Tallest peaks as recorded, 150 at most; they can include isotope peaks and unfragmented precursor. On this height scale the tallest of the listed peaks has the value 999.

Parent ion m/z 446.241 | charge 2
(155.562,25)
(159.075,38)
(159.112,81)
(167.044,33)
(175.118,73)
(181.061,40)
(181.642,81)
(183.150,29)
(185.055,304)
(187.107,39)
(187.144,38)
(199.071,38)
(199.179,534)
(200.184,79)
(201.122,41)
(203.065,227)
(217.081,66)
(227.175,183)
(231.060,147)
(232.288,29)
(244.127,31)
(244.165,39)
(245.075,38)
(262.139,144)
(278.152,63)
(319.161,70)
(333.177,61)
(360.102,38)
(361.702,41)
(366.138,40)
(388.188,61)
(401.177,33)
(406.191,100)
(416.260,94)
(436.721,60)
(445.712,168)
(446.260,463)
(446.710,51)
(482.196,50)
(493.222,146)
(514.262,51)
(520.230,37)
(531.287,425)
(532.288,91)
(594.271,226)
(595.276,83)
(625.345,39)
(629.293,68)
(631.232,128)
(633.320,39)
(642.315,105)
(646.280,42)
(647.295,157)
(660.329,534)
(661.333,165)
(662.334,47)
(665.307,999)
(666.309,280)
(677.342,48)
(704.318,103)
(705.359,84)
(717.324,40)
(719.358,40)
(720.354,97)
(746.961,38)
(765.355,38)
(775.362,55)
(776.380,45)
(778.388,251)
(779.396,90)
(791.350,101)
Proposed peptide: LLATSSGDK
ID confidence: 0.99
Modifications: none; Elemental formula: C37H66N10O15; Theoretical neutral mass: 890.4709 Da; Source protein: U3 small nucleolar RNA-associated protein 13 (UTP13, Q05946); Species: Saccharomyces cerevisiae; Precursor neutral mass: 890.467 Da; Order not shown by the fragments: D8-K9
Peak identities: 665.307 = y7, 199.179 = a2, 666.309 = y7 isotope, 778.388 = y8, 594.271 = y6, 227.175 = b2, 647.295 = y7-H2O, 493.222 = y5, 262.139 = y2, 406.191 = y4, 779.396 = y8 isotope, 595.276 = y6 isotope, 200.184 = a2 isotope, 319.161 = y3, 244.127 = y2-H2O

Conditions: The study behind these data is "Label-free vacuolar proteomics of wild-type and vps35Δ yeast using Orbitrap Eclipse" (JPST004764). Material from Saccharomyces cerevisiae was analysed. Sample details: strain: BY4741; material: isolated vacuoles; genotype: vps35 deletion; time: stationary phase. Cleavage enzyme: trypsin. How were the spectra acquired? On Orbitrap Eclipse, using HCD.